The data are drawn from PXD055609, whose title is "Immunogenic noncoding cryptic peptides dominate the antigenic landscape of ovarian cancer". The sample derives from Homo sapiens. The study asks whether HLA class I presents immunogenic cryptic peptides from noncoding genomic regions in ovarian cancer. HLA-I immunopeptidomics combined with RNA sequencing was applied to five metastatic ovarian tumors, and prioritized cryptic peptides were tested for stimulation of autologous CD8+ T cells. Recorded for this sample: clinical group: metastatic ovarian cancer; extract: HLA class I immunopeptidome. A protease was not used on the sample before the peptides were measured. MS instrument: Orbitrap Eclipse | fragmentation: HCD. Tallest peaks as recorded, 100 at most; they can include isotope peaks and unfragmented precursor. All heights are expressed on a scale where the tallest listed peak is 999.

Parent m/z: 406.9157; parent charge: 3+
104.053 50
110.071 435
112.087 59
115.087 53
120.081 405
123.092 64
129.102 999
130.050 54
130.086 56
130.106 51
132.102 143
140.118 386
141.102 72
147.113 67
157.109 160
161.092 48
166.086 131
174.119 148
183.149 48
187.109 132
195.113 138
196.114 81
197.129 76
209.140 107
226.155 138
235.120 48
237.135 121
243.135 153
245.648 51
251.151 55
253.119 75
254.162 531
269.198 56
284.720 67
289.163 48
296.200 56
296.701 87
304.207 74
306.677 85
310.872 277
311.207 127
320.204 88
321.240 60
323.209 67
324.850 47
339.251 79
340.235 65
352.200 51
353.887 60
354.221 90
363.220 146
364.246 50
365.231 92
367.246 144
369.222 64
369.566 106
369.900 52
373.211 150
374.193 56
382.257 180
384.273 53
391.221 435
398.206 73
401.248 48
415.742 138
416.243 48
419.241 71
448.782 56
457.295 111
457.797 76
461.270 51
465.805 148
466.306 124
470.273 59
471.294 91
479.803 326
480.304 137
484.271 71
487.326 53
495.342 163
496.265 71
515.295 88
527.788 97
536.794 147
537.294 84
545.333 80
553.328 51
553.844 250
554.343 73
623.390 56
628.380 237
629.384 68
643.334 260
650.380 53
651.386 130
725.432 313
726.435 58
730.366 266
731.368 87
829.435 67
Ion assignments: y1 (132.10) | y3 (398.21) | b2 (254.16) | b3 (382.26) | b5^2+ (304.21) | b8^2+ (479.80) | y2-H2O (243.14) | b2-NH3 (237.14) | b3-H2O (364.25) | b3-NH3 (365.23) | b8-NH3^2+ (471.29) | int PKP (323.21) | int TLH (352.20) | Imm-H (110.07) | Imm-R-NH3 (112.09) | b8^2+ isotope (480.30)
Ranking:
* RPKPKTLHEL 99%
Molecular formula: C55H95N17O14
Mass error: +0.7 ppm
Intensity explained: 21%
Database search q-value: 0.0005
Protein match: SAM and SH3 domain-containing protein 3 (SASH3, O75995)
Protein's organism: Homo sapiens
Precursor neutral mass: 1217.725 Da
Another precursor seems to contribute: RPHVSPRHSF [z=3] - y1 (166.09) | y2 (253.12) | b3 (391.22) | y5 (643.33) | y6 (730.37) | y7 (829.44)